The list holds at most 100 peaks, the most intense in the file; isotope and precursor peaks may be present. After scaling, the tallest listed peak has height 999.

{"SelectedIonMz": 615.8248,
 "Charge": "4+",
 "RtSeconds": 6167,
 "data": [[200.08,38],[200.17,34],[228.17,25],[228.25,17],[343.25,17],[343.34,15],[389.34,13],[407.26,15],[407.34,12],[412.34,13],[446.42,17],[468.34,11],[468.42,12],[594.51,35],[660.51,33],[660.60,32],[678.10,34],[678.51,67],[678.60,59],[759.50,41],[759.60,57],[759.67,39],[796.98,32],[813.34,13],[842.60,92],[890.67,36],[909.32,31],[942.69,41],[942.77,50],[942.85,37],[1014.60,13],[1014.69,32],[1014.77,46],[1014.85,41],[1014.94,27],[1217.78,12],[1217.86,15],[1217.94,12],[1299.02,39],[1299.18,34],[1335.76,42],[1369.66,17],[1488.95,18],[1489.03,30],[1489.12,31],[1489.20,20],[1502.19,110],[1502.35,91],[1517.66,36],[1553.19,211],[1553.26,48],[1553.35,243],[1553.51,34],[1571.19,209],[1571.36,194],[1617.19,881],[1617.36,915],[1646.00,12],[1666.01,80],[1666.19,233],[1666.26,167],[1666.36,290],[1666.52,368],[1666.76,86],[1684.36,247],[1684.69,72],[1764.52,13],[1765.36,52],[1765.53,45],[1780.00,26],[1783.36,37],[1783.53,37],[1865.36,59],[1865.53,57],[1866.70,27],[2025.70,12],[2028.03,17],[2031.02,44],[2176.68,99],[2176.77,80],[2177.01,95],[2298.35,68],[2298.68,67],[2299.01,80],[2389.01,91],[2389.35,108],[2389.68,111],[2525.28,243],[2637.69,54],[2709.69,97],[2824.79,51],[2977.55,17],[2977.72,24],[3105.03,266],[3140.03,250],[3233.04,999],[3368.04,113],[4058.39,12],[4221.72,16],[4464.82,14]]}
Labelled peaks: y15^2 = 842.60 | y17^2 = 942.77 | b4 = 407.26 | b7 = 678.51 | b9 = 890.67 | y15-H2O = 1666.01 | y15-NH3 = 1666.76 | y21-H2O = 2298.35 | b8-H2O = 759.50
Call: SGFDGITVIASNPVDVITHVYQK
Match confidence: strong, 90%
Runners-up: none found
Modifications: none; Precursor mass error: +0.2 ppm; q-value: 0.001

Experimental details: The study covers Mycoplasmoides genitalium G37 and Mycoplasma mycoides subsp. capri str. GM12. Stationary-phase cells grown in SP4 with maltose, PBS-washed, osmotically lysed, membranes pelleted at 36,000 x g; Rapigest, reduction/alkylation, trypsin/Lys-C digest, C18 cleanup; nanoLC C18 on Orbitrap Velos Pro, top-18 CID DDA. Sample details: strain: JCVI-Syn3A; material: membrane-enriched cell fraction; genotype: synthetic minimal genome; medium: SP4 medium with 3 mg/mL maltose; time: stationary phase; extract: trypsin/Lys-C digest, C18 cleanup. Enzymatic digestion was performed using trypsin. Spectrometer: LTQ Orbitrap Velos Pro. Fragment masses are of low resolution, good to about 0.5 m/z.